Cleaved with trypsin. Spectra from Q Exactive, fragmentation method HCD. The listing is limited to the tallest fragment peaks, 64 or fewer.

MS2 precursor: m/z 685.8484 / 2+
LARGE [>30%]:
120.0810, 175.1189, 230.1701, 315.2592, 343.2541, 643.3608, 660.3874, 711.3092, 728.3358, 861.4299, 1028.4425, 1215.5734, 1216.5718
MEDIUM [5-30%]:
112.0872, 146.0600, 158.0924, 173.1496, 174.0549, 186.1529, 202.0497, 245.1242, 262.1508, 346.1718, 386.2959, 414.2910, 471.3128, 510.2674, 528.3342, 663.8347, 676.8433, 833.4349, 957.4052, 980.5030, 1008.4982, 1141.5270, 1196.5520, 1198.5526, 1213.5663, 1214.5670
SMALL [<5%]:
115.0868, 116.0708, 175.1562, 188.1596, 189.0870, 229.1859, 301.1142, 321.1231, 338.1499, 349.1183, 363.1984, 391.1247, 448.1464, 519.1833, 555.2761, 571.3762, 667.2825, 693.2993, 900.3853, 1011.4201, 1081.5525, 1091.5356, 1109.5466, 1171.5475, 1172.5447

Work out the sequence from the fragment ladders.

The uncharged mass of the precursor at m/z 685.8484 (2+) is 1369.682 Da.

The y ladder begins at 19.018 (water plus a proton) and is read from the C-terminus:
y1 175.1189: +156.1011 = R
y2 262.1508: +87.0319 = S
y3 363.1984: +101.0476 = T
y4 510.2674: +147.0690 = F
y? 728.3358: +218.0684 = a gap, perhaps A + M(+15.99), or M + S
y? 900.3853: +172.0495 = a gap, perhaps D + G
y? 957.4052: +57.0199 = G
y? 1028.4425: +71.0373 = A
Gap between the last y ion and the whole peptide (MH+): 342.25 = L/I with the terminal +229.16

Starting from a proton (1.007), the b series reads from the N-terminus:
b1 343.2541: +342.2468 = L/I with the terminal +229.16
b2 414.2910: +71.0369 = A
b3 471.3128: +57.0218 = G
b4 528.3342: +57.0214 = G
b5 643.3608: +115.0266 = D
b? 861.4299: +218.0691 = a gap, perhaps A + M(+15.99), or M + S
b? 1008.4982: +147.0683 = F
b? 1109.5466: +101.0484 = T
Mass difference, last b ion to MH+ minus H2O: 243.13 = a gap, perhaps R + S

Reading, N- to C-terminus: [TMT6plex]-LAGGD{218.0691}FTSR (unresolved stretches are given as masses). Any L could be I.

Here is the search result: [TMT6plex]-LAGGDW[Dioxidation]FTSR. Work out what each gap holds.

Gap 218.0691 -> W[Dioxidation] (218.069)
Peptide mass: 1369.683 Da (calculated).

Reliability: 90%
Fragment ions:
175.1189	y1 +R
262.1508	y2 +S
363.1984	y3 +T
510.2674	y4 +F
728.3358	y5 +W[Dioxidation]
900.3853	y7 +GD
957.4052	y8 +G
1028.4425	y9 +A
343.2541	b1 +[TMT6plex]-L
414.2910	b2 +A
471.3128	b3 +G
528.3342	b4 +G
643.3608	b5 +D
861.4299	b6 +W[Dioxidation]
1008.4982	b7 +F
1109.5466	b8 +T
158.0924	y1-17
245.1242	y2-17
346.1718	y3-17
711.3092	y5-17
1011.4201	y9-17
1091.5356	b8-18
315.2592	a1
386.2959	a2
833.4349	a6
980.5030	a7
1081.5525	a8
676.8433	prec-18^2
189.0870	int TS
301.1142	int AGGD
391.1247	int GDW[Dioxidation]
448.1464	int GGDW[Dioxidation]
112.0872	imm. R-17
120.0810	imm. F
230.1701	whole tag